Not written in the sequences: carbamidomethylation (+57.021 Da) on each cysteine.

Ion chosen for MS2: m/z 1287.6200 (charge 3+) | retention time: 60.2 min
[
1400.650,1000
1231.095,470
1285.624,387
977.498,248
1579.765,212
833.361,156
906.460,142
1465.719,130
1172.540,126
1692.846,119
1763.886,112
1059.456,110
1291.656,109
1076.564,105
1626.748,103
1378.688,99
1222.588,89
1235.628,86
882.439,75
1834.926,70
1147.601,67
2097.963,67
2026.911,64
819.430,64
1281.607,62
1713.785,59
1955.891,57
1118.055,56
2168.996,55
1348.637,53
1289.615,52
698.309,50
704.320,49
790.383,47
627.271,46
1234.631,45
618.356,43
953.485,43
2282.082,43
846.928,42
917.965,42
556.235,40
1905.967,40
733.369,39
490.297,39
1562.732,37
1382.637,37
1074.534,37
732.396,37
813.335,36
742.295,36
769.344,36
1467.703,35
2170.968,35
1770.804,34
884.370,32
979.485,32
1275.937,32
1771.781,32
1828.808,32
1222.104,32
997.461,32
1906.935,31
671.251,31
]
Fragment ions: {"y4": 490.30, "y6": 618.36, "y7": 732.40, "y8": 819.43, "y9": 906.46, "y10": 977.50, "y11": 1076.56, "y12": 1147.60, "y13": 1234.63, "y14": 1291.66, "y15": 1378.69, "y16": 1465.72, "y16(2+)": 733.37, "y17": 1579.77, "y17(2+)": 790.38, "y18": 1692.85, "y18(2+)": 846.93, "y19": 1763.89, "y19(2+)": 882.44, "y20": 1834.93, "y20(2+)": 917.97, "y21": 1905.97, "y21(2+)": 953.49, "y25(2+)": 1074.53, "y26(2+)": 1118.06, "y28(2+)": 1231.10, "b6": 704.32, "b7": 833.36, "b9": 1059.46, "b10": 1172.54, "b11": 1285.62, "b12": 1400.65, "b14": 1626.75, "b15": 1713.79, "b16": 1770.80, "b19": 1955.89, "b20": 2026.91, "b21": 2097.96, "b22": 2169.00, "b23": 2282.08, "y17-17": 1562.73, "y28-17(2+)": 1222.59, "b12-18": 1382.64, "p-18(3+)": 1281.61}
Interpretation: [Acetyl]-SETTSREPELLDPESGGGAAAALNSSGSAVASSNGATNKK - high, 99%
PTMs: acetylation on the N-terminus | Molecular formula: C156H258N48O66 | Theoretical neutral mass: 3859.8308 Da | Bond coverage: 26 of 39 | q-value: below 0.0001 | Protein match: Transporter (100123418, A0A7M7G994) | Protein positions: 2-41 | Taxon: Nasonia vitripennis | Order not shown by the fragments: S1-R6, P8-E9, P13-E14, G17-A19, G35-A36, T37-K40

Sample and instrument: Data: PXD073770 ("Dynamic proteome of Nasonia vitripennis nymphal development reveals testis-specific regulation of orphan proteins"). The specimen is from Nasonia vitripennis. enzyme=trypsin. Instrument for these spectra: Q Exactive HF.